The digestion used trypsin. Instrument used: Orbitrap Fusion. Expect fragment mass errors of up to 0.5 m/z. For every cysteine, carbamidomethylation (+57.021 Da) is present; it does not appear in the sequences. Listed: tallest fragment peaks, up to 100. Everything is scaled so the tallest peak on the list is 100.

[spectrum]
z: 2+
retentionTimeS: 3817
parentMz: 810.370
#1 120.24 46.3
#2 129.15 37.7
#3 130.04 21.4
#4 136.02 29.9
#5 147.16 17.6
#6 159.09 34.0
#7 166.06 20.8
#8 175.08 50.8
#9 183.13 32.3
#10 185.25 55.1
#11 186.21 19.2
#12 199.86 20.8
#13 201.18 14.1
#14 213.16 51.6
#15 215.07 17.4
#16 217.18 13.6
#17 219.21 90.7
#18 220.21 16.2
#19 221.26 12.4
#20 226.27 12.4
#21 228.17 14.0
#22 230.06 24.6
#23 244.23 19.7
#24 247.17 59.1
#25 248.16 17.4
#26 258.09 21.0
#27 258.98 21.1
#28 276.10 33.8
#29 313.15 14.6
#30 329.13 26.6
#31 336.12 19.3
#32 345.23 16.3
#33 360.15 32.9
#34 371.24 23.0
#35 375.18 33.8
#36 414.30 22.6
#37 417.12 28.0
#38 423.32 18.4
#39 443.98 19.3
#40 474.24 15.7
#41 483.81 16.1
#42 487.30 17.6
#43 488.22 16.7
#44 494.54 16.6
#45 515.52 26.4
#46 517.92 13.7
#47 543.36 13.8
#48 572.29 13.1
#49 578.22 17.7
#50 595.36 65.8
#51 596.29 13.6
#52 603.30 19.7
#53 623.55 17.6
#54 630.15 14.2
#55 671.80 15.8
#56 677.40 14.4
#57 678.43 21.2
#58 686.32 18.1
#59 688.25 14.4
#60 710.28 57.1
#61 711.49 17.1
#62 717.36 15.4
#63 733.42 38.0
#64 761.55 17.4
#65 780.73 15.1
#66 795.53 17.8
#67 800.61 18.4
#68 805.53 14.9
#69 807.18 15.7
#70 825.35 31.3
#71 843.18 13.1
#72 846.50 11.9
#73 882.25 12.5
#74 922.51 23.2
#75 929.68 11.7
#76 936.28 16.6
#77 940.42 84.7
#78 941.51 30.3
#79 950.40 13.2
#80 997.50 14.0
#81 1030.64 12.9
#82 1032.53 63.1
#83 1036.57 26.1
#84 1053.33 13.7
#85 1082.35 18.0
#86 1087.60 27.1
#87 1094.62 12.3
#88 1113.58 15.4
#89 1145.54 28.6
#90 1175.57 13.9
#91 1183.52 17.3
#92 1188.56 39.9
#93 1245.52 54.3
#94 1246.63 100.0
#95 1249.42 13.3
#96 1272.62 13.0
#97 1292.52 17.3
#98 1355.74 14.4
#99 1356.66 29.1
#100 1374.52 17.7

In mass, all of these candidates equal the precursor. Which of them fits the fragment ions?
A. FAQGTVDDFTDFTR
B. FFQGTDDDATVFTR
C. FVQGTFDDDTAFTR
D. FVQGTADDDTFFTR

The answer is C. Matched b and y ions by option: 5 for A, 5 for B, 15 for C and 10 for D.

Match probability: 0.99
What each peak is: y1 at 175.08; y2 at 276.10; y3 at 423.32; y5 at 595.36; y6 at 710.28; y7 at 825.35; y8 at 940.42; y9 at 1087.60; y10 at 1188.56; y11 at 1245.52; b2 at 247.17; b3 at 375.18; a2 at 219.21; y5+i at 596.29; y8+i at 941.51